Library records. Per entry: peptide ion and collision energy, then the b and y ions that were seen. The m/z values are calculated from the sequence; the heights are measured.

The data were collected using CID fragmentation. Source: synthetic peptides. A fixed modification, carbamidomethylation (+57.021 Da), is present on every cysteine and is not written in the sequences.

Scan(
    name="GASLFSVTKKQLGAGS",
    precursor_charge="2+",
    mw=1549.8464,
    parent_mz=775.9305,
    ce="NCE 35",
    peaks=[
    (216.098, 39, "b3"),
    (234.108, 33, "y3"),
    (291.130, 120, "y4"),
    (329.182, 596, "b4"),
    (404.214, 923, "y5"),
    (445.259, 227, "y9²⁺"),
    (446.250, 188, "b9²⁺"),
    (476.250, 928, "b5"),
    (494.793, 122, "y10²⁺"),
    (510.298, 242, "b10²⁺"),
    (532.273, 928, "y6"),
    (538.309, 1654, "y11²⁺"),
    (563.282, 676, "b6"),
    (574.327, 731, "b11²⁺"),
    (611.843, 3645, "y12²⁺"),
    (630.869, 1788, "b12²⁺"),
    (659.380, 950, "b13²⁺"),
    (660.367, 5308, "y7"),
    (662.351, 1270, "b7"),
    (668.385, 1416, "y13²⁺"),
    (694.898, 1658, "b14²⁺"),
    (711.901, 3076, "y14²⁺"),
    (723.409, 2778, "b15²⁺"),
    (747.420, 3467, "y15²⁺"),
    (763.398, 288, "b8"),
    (788.462, 2859, "y8"),
    (889.510, 10000, "y9"),
    (891.493, 723, "b9"),
    (988.579, 3743, "y10"),
    (1019.588, 2832, "b10"),
    (1075.611, 7061, "y11"),
    (1147.647, 2471, "b11"),
    (1222.679, 3481, "y12"),
    (1260.731, 1498, "b12"),
    (1317.753, 199, "b13"),
    (1335.763, 115, "y13"),
    (1388.790, 28, "b14"),
    (1422.795, 40, "y14"),
    (1445.811, 10, "b15"),
    (1493.832, 7, "y15")
]
)

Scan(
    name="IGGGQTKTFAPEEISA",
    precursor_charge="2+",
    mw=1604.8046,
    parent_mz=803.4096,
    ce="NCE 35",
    peaks=[
    (228.134, 2, "b3"),
    (285.156, 19, "b4"),
    (290.171, 100, "y3"),
    (372.206, 45, "b8²⁺"),
    (413.214, 130, "b5"),
    (419.214, 126, "y4"),
    (481.259, 13, "b10²⁺"),
    (514.262, 128, "b6"),
    (548.256, 48, "y5"),
    (594.306, 179, "b12²⁺"),
    (597.306, 125, "y11²⁺"),
    (642.357, 886, "b7"),
    (645.309, 6621, "y6"),
    (658.828, 3987, "b13²⁺"),
    (661.335, 19, "y12²⁺"),
    (689.846, 52, "y13²⁺"),
    (715.370, 6021, "b14²⁺"),
    (716.346, 2012, "y7"),
    (718.357, 150, "y14²⁺"),
    (743.405, 428, "b8"),
    (746.868, 101, "y15²⁺"),
    (758.886, 2822, "b15²⁺"),
    (863.415, 257, "y8"),
    (890.473, 2010, "b9"),
    (961.510, 10000, "b10"),
    (964.462, 446, "y9"),
    (1058.563, 103, "b11"),
    (1092.557, 346, "y10"),
    (1187.605, 509, "b12"),
    (1193.605, 310, "y11"),
    (1316.648, 780, "b13"),
    (1321.663, 18, "y12"),
    (1378.685, 8, "y13"),
    (1429.732, 119, "b14"),
    (1435.706, 14, "y14")
]
)

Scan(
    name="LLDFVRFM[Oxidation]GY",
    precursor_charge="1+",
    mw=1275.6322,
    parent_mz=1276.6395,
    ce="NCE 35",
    peaks=[
    (386.138, 55, "y3"),
    (489.271, 94, "b4"),
    (533.206, 107, "y4"),
    (588.339, 262, "b5"),
    (689.308, 121, "y5"),
    (744.440, 1600, "b6"),
    (788.376, 135, "y6"),
    (891.509, 512, "b7"),
    (935.444, 10000, "y7"),
    (1038.544, 395, "b8"),
    (1050.471, 792, "y8"),
    (1095.566, 1220, "b9"),
    (1163.555, 40, "y9")
]
)

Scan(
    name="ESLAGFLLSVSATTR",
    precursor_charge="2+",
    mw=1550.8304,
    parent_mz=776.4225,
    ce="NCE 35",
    peaks=[
    (276.167, 455, "y2"),
    (330.166, 235, "b3"),
    (361.196, 50, "y7²⁺"),
    (377.214, 1406, "y3"),
    (401.203, 439, "b4"),
    (417.738, 54, "y8²⁺"),
    (448.251, 5015, "y4"),
    (458.225, 741, "b5"),
    (535.283, 8970, "y5"),
    (547.814, 65, "y10²⁺"),
    (576.325, 79, "y11²⁺"),
    (605.293, 1094, "b6"),
    (611.843, 161, "y12²⁺"),
    (634.352, 4170, "y6"),
    (668.385, 1020, "y13²⁺"),
    (718.377, 1801, "b7"),
    (721.384, 10000, "y7"),
    (831.461, 2883, "b8"),
    (834.468, 6646, "y8"),
    (918.493, 1195, "b9"),
    (947.552, 5259, "y9"),
    (1017.562, 1432, "b10"),
    (1094.620, 1459, "y10"),
    (1104.594, 2189, "b11"),
    (1151.642, 3616, "y11"),
    (1175.631, 366, "b12"),
    (1222.679, 1421, "y12"),
    (1276.678, 257, "b13"),
    (1335.763, 14, "y13"),
    (1377.726, 117, "b14"),
    (1422.795, 20, "y14")
]
)

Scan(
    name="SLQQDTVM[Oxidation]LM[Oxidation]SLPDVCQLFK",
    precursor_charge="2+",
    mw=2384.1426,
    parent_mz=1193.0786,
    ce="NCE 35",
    peaks=[
    (407.265, 42, "y3"),
    (457.241, 50, "b4"),
    (535.324, 144, "y4"),
    (572.267, 136, "b5"),
    (603.813, 19, "y10²⁺"),
    (673.315, 92, "b6"),
    (677.331, 39, "y11²⁺"),
    (695.354, 955, "y5"),
    (772.384, 273, "b7"),
    (794.423, 547, "y6"),
    (807.390, 21, "y13²⁺"),
    (907.448, 29, "y15²⁺"),
    (909.450, 195, "y7"),
    (919.419, 267, "b8"),
    (964.962, 71, "y16²⁺"),
    (1006.503, 10000, "y8"),
    (1028.991, 342, "y17²⁺"),
    (1032.503, 493, "b9"),
    (1093.021, 467, "y18²⁺"),
    (1119.587, 1172, "y9"),
    (1149.562, 110, "y19²⁺"),
    (1179.538, 559, "b10"),
    (1206.619, 1597, "y10"),
    (1266.570, 391, "b11"),
    (1353.654, 1254, "y11"),
    (1379.655, 2137, "b12"),
    (1466.738, 779, "y12"),
    (1476.707, 72, "b13"),
    (1591.734, 147, "b14"),
    (1613.774, 1759, "y13"),
    (1690.803, 600, "b15"),
    (1712.842, 309, "y14"),
    (1813.890, 357, "y15"),
    (1850.833, 101, "b16"),
    (1928.917, 183, "y16"),
    (1978.892, 108, "b17")
]
)

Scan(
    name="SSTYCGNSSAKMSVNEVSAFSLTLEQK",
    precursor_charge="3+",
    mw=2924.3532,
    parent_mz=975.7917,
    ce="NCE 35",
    peaks=[
    (366.219, 150, "y6²⁺"),
    (404.214, 1764, "y3"),
    (439.182, 284, "b4"),
    (483.269, 153, "y8²⁺"),
    (517.298, 2113, "y4"),
    (562.303, 219, "y10²⁺"),
    (572.240, 258, "b11²⁺"),
    (599.213, 354, "b5"),
    (618.346, 4827, "y5"),
    (637.761, 91, "b12²⁺"),
    (656.234, 497, "b6"),
    (676.359, 239, "y12²⁺"),
    (681.277, 789, "b13²⁺"),
    (731.430, 4209, "y6"),
    (733.380, 964, "y13²⁺"),
    (770.277, 1104, "b7"),
    (782.914, 630, "y14²⁺"),
    (787.832, 953, "b15²⁺"),
    (818.462, 6558, "y7"),
    (826.430, 741, "y15²⁺"),
    (852.354, 5063, "b16²⁺"),
    (857.309, 743, "b8"),
    (901.888, 3723, "b17²⁺"),
    (944.341, 6445, "b9"),
    (945.404, 3975, "b18²⁺"),
    (955.998, 2416, "y17²⁺"),
    (965.530, 8115, "y8"),
    (980.922, 412, "b19²⁺"),
    (991.517, 478, "y18²⁺"),
    (1015.379, 417, "b10"),
    (1035.033, 1080, "y19²⁺"),
    (1036.567, 4578, "y9"),
    (1054.457, 3245, "b20²⁺"),
    (1078.549, 1942, "y20²⁺"),
    (1097.973, 1210, "b21²⁺"),
    (1123.599, 10000, "y10"),
    (1135.570, 1182, "y21²⁺"),
    (1143.474, 626, "b11"),
    (1154.515, 2820, "b22²⁺"),
    (1164.081, 1130, "y22²⁺"),
    (1205.038, 1431, "b23²⁺"),
    (1222.668, 3491, "y11"),
    (1244.096, 2272, "y23²⁺"),
    (1274.514, 801, "b12"),
    (1326.102, 1826, "b25²⁺"),
    (1351.710, 1309, "y12"),
    (1361.546, 576, "b13"),
    (1376.152, 796, "y25²⁺"),
    (1390.131, 791, "b26²⁺"),
    (1460.615, 1047, "b14"),
    (1465.753, 1969, "y13"),
    (1564.822, 401, "y14"),
    (1574.657, 329, "b15"),
    (1651.854, 411, "y15"),
    (1703.700, 273, "b16"),
    (1889.800, 30, "b18"),
    (1982.026, 24, "y18")
]
)

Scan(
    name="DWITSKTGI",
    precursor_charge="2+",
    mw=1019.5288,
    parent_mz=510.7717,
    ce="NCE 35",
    peaks=[
    (189.123, 185, "y2"),
    (253.153, 63, "y5²⁺"),
    (290.171, 405, "y3"),
    (302.114, 7305, "b2"),
    (360.219, 205, "y7²⁺"),
    (366.190, 92, "b6²⁺"),
    (415.198, 4556, "b3"),
    (418.266, 791, "y4"),
    (445.224, 248, "b8²⁺"),
    (453.258, 311, "y8²⁺"),
    (505.298, 1641, "y5"),
    (516.245, 113, "b4"),
    (603.277, 272, "b5"),
    (606.346, 10000, "y6"),
    (719.430, 8838, "y7"),
    (731.372, 413, "b6"),
    (832.420, 514, "b7"),
    (889.441, 677, "b8"),
    (905.509, 14, "y8")
]
)

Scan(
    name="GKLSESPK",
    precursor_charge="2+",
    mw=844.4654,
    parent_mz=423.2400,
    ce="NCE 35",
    peaks=[
    (147.113, 735, "y1"),
    (186.124, 2717, "b2"),
    (244.166, 759, "y2"),
    (258.145, 330, "b5²⁺"),
    (274.140, 97, "y5²⁺"),
    (299.208, 1301, "b3"),
    (331.198, 2151, "y3"),
    (350.187, 354, "b7²⁺"),
    (386.240, 871, "b4"),
    (394.729, 3081, "y7²⁺"),
    (460.240, 790, "y4"),
    (515.282, 1547, "b5"),
    (547.272, 5024, "y5"),
    (602.314, 912, "b6"),
    (660.356, 10000, "y6"),
    (699.367, 714, "b7"),
    (788.451, 43, "y7")
]
)

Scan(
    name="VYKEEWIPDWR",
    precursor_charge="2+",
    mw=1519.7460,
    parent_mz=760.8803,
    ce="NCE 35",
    peaks=[
    (263.139, 150, "b2"),
    (361.198, 10000, "y2"),
    (391.234, 410, "b3"),
    (476.225, 241, "y3"),
    (501.246, 252, "y7²⁺"),
    (520.277, 1479, "b4"),
    (565.767, 11, "y8²⁺"),
    (573.278, 8965, "y4"),
    (580.785, 50, "b9²⁺"),
    (629.814, 2949, "y9²⁺"),
    (649.319, 1350, "b5"),
    (686.362, 6182, "y5"),
    (711.346, 1273, "y10²⁺"),
    (835.398, 1370, "b6"),
    (872.441, 3074, "y6"),
    (948.483, 7417, "b7"),
    (1001.484, 2471, "y7"),
    (1045.535, 182, "b8"),
    (1130.526, 3428, "y8"),
    (1160.562, 7456, "b9"),
    (1258.621, 352, "y9"),
    (1346.642, 298, "b10")
]
)

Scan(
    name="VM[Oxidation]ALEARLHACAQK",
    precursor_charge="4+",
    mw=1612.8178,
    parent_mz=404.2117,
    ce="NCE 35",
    peaks=[
    (138.089, 26, "y2²⁺"),
    (147.113, 366, "y1"),
    (247.111, 612, "b2"),
    (253.623, 39, "y4²⁺"),
    (275.171, 219, "y2"),
    (276.478, 156, "y7³⁺"),
    (289.142, 807, "y5²⁺"),
    (318.148, 171, "b3"),
    (346.208, 807, "y3"),
    (346.524, 807, "b9³⁺"),
    (352.191, 8433, "y9³⁺"),
    (357.671, 133, "y6²⁺"),
    (370.203, 407, "b10³⁺"),
    (394.210, 17, "b7²⁺"),
    (395.205, 2163, "y10³⁺"),
    (414.213, 152, "y7²⁺"),
    (423.546, 153, "b11³⁺"),
    (431.232, 202, "b4"),
    (432.900, 787, "y11³⁺"),
    (447.225, 209, "b12³⁺"),
    (450.752, 220, "b8²⁺"),
    (456.579, 10000, "y12³⁺"),
    (492.264, 126, "y8²⁺"),
    (505.590, 8164, "y13³⁺"),
    (519.282, 880, "b9²⁺"),
    (527.782, 620, "y9²⁺"),
    (554.800, 150, "b10²⁺"),
    (560.275, 667, "b5"),
    (577.276, 455, "y5"),
    (592.304, 2151, "y10²⁺"),
    (631.312, 12, "b6"),
    (634.816, 86, "b11²⁺"),
    (648.846, 1035, "y11²⁺"),
    (670.334, 181, "b12²⁺"),
    (684.364, 115, "y12²⁺"),
    (714.335, 28, "y6"),
    (787.413, 18, "b7"),
    (827.419, 6, "y7"),
    (900.497, 33, "b8"),
    (1037.556, 17, "b9")
]
)